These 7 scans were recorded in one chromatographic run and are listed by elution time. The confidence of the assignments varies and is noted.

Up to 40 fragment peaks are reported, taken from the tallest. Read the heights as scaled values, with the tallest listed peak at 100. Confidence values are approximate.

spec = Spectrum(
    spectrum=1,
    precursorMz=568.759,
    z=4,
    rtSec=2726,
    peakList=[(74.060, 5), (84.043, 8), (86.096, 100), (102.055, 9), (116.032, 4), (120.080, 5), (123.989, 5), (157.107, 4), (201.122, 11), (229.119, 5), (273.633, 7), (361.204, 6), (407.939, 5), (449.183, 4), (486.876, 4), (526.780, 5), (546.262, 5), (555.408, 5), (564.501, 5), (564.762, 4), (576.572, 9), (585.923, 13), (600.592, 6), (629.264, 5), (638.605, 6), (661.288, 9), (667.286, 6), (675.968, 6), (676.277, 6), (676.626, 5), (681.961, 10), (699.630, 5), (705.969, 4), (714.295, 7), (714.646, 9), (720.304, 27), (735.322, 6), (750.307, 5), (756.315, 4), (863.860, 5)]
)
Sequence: no reliable match

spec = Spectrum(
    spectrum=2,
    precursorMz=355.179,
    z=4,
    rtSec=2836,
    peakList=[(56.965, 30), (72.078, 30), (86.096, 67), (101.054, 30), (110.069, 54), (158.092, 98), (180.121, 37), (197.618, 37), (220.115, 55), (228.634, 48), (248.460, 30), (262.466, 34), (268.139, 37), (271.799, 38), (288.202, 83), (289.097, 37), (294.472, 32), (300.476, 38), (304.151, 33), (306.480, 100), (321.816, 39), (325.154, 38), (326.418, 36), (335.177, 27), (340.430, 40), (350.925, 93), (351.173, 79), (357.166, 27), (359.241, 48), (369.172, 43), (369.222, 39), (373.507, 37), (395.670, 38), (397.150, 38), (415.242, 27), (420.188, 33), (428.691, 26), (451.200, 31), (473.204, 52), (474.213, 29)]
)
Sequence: unassigned

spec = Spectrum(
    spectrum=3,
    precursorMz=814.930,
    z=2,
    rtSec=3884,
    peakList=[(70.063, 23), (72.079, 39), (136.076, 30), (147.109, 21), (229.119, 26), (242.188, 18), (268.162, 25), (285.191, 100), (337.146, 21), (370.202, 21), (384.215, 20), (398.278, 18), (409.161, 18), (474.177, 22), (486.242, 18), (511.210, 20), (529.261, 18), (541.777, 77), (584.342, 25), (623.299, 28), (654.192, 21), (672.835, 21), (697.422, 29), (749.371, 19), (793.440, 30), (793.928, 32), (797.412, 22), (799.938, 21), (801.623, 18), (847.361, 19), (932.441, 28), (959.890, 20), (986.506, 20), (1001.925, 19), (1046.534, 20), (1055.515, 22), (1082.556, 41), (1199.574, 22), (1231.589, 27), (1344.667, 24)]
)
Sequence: unknown

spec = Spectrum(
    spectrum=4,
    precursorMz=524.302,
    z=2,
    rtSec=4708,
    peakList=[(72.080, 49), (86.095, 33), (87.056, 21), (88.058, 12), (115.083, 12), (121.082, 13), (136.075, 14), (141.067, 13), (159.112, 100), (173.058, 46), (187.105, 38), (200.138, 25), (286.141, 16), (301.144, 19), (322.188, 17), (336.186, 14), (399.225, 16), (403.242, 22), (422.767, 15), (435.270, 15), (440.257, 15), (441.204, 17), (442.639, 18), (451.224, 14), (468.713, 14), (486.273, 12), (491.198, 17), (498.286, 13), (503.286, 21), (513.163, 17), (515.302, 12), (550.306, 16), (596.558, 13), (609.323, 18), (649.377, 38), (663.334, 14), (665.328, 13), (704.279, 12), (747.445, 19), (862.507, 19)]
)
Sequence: SVNLQALFR, long shot
Ion assignments: 72.080 [imm V], 86.095 [imm L/I], 87.056 [imm N], 159.112 [a2], 187.105 [b2], 322.188 [y2], 435.270 [y3], 515.302 [prec-H2O++], 747.445 [y6]

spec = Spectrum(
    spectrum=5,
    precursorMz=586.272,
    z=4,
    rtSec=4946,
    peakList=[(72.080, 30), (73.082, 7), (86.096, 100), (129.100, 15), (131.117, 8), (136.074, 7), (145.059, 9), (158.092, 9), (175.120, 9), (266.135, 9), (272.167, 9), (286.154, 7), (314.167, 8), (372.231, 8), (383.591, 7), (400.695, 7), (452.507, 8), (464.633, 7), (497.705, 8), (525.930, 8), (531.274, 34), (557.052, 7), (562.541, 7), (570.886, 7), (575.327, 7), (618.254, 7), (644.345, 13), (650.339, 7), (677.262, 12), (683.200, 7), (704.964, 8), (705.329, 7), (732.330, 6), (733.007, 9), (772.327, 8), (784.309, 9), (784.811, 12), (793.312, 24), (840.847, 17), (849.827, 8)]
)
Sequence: ETYIHGPYADDAVDILC[+57.0215]VPR with a potassium ion in place of a proton (+37.956 Da) (unlocalised), toss-up
Ion assignments: 72.080 [imm V], 86.096 [imm L/I], 136.074 [imm Y], 158.092 [y1-NH3], 175.120 [y1], 266.135 [y4++], 272.167 [y2], 314.167 [y5-NH3++], 531.274 [y4], 644.345 [y5], 677.262 [b12-H2O++], 784.309 [b14-H2O++], 784.811 [b14-H2O++ isotope], 793.312 [b14++], 840.847 [b15-H2O++]

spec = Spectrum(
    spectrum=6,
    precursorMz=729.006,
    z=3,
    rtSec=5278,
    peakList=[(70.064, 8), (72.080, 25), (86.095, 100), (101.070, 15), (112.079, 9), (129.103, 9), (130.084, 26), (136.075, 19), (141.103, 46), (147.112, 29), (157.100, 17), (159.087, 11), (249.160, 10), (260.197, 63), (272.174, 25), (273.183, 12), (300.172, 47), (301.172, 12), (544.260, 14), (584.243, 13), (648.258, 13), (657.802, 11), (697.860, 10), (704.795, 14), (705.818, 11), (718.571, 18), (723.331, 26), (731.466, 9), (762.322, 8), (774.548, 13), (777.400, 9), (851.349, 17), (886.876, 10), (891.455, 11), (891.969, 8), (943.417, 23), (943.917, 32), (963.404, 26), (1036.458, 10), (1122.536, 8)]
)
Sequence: LWLATQADNDEIDSLSDLK with a calcium ion in place of two protons (+37.947 Da) (unlocalised), toss-up
Ion assignments: 86.095 [imm L/I], 101.070 [imm Q], 129.103 [y1-H2O], 130.084 [y1-NH3], 147.112 [y1], 260.197 [y2], 272.174 [a2], 300.172 [b2], 723.331 [prec-NH3+++], 777.400 [y7], 851.349 [y15++], 886.876 [y16++], 943.417 [y17++], 943.917 [y17++ isotope], 1036.458 [y18++]

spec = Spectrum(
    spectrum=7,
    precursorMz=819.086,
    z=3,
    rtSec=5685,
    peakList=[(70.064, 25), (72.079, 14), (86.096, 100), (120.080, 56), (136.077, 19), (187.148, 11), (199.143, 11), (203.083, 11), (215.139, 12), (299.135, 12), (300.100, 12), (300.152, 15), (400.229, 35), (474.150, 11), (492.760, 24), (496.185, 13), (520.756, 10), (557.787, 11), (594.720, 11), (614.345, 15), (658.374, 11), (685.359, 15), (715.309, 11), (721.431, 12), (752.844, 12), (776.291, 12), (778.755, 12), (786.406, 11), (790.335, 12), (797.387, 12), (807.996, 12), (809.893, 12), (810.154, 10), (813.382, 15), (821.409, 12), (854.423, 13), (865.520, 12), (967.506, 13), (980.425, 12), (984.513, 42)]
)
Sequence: TLVNDPDVLFLDEPTTGIDPAGR, very likely
Ion assignments: 70.064 [imm P], 72.079 [imm V], 86.096 [imm L/I], 120.080 [imm F], 215.139 [b2], 300.152 [PTT internal], 400.229 [y4], 492.760 [y10++], 685.359 [y7], 786.406 [y8], 854.423 [b8], 967.506 [b9], 984.513 [y10]

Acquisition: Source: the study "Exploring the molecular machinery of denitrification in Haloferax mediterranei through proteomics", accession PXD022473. This sample is of Haloferax mediterranei ATCC 33500 origin. Conditions of this sample: strain: R-4 (ATCC 33500); material: membrane fraction (detergent micelles); genotype: wild type; treatment: anaerobic with 50 mM nitrate (denitrifying); time: 6 days anaerobic incubation; medium: 20% salt water with 0.5% yeast extract; extract: Triton X-100 solubilised membrane proteins; method: reversed-phase peptide LC, positive ESI QTOF, Auto MS/MS. The enzyme used for digestion was trypsin. Fragmentation used: CID.